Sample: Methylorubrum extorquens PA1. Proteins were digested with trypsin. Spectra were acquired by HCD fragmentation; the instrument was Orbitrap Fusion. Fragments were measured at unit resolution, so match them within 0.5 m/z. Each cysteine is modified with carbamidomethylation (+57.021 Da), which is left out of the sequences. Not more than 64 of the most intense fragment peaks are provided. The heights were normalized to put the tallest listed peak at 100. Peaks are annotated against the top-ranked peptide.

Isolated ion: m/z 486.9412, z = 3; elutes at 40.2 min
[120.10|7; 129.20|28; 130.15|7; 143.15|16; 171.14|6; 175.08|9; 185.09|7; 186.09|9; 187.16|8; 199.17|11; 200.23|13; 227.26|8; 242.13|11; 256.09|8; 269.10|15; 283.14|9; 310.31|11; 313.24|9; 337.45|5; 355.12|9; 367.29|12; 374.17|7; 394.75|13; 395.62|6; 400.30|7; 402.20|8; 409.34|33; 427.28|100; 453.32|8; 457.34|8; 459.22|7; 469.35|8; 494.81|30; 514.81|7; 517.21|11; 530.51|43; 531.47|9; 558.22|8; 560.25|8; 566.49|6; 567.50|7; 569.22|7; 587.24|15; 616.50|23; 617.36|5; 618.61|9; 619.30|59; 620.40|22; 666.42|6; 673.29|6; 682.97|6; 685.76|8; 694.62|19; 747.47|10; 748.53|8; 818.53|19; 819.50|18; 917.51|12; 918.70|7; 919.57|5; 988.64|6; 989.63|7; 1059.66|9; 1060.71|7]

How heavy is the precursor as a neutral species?
1457.802 Da, i.e. (m/z − 1.00728) × 3.

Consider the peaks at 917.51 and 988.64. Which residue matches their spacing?
The distance between the peaks is 71.13, which fits the residue mass of alanine (A), 71.04.

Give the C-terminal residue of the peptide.
Arginine, written R.

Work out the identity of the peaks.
{"619.30": "y5", "530.51": "y10++", "409.34": "y7++", "494.81": "y9++", "129.20": "b2", "620.40": "y5 13C", "818.53": "y7", "694.62": "y14++", "587.24": "y11++", "269.10": "b4-H2O", "917.51": "y8", "310.31": "y5++", "747.47": "y6", "186.09": "b3", "175.08": "y1", "1059.66": "y10", "469.35": "b11++", "453.32": "b6-H2O", "400.30": "b5", "374.17": "y6++", "459.22": "y8++", "120.10": "imm. F", "918.70": "y8 13C", "1060.71": "y10 13C", "988.64": "y9"}

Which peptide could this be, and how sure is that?
AGGTIAAVAKPEFAR, probability 0.99

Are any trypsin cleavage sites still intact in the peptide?
Count: 0.

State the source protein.
Folate-binding protein YgfZ (BK022_21395, A0A1S1P1T5), residues 259 to 273.

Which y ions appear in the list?
y1, y5, y6, y7, y8, y9, y10, y11 and y14.